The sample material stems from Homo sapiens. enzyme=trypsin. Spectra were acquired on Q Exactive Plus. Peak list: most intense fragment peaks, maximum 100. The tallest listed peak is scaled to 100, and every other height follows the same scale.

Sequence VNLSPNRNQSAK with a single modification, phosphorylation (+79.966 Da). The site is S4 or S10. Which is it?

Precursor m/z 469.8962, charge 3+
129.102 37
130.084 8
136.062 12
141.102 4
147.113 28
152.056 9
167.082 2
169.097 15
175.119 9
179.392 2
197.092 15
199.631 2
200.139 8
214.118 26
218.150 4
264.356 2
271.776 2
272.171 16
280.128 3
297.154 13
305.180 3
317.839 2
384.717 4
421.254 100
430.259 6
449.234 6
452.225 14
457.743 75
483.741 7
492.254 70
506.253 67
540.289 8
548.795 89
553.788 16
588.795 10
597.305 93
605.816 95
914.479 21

Take y3 at 305.180, y8^2+ at 457.743 and y8 at 914.479: this evidence fits S4 and not S10. The modification resides on S4; written in full, VNLS(ph)PNRNQSAK.

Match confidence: 99%
Fragment assignments:
  129.10 y1-18
  130.08 y1-17
  147.11 y1
  197.09 b2-17
  200.14 y2-18
  214.12 b2
  218.15 y2
  305.18 y3
  449.23 y8-17^2+
  457.74 y8^2+
  492.25 y9-98^2+
  548.80 y10-98^2+
  605.82 y11-98^2+
  914.48 y8